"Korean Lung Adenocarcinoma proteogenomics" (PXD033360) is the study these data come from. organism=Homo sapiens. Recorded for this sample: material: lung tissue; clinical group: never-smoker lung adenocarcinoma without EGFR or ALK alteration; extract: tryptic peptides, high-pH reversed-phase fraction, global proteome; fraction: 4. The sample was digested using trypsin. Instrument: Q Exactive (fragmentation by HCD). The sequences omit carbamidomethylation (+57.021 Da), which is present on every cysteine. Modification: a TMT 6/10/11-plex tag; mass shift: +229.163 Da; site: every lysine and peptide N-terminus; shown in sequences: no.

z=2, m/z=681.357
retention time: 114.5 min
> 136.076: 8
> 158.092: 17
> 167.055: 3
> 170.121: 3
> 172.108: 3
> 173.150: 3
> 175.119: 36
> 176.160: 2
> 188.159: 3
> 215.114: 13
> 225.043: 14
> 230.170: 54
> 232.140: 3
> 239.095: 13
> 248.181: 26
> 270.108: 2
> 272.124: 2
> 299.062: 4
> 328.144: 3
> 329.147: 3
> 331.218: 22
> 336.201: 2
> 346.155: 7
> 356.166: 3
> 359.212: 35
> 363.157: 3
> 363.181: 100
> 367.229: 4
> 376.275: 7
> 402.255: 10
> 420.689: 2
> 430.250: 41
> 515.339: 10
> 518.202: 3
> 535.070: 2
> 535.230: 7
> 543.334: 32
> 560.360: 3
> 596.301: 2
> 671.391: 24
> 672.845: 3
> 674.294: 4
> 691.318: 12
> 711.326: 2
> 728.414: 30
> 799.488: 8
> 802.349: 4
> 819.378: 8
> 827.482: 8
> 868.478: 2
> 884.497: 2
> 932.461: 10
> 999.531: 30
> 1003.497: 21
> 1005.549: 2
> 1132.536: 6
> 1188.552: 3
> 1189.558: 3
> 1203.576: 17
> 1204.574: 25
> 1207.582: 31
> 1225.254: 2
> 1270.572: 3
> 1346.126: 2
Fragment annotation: 175.119 y1 +R, 232.140 y2 +G, 363.181 y3 +M, 535.230 y5 +GD, 691.318 y7 +GV, 819.378 y8 +Q, 932.461 y9 +L, 1003.497 y10 +A, 359.212 b1 +E, 430.250 b2 +A, 543.334 b3 +L, 671.391 b4 +Q, 728.414 b5 +G, 827.482 b6 +V, 884.497 b7 +G, 999.531 b8 +D, 158.092 y1-NH3, 215.114 y2-NH3, 346.155 y3-NH3, 518.202 y5-NH3, 674.294 y7-NH3, 802.349 y8-NH3, 331.218 a1, 402.255 a2, 515.339 a3, 799.488 a6, 672.845 precursor-NH3++, 272.124 int VGD, 329.147 int GVGD, 230.170 cleaved tag
Plausible peptides: {"EALQGVGDMGR": "99%"}
Modified residues: only the fixed ones | Chemical formula: C53[13C]4H97N16[15N]O19S | Monoisotopic mass: 1360.6972 Da | Backbone bonds with an ion: 10 of 10 | Organism: Homo sapiens | Observed mass: 1360.699 Da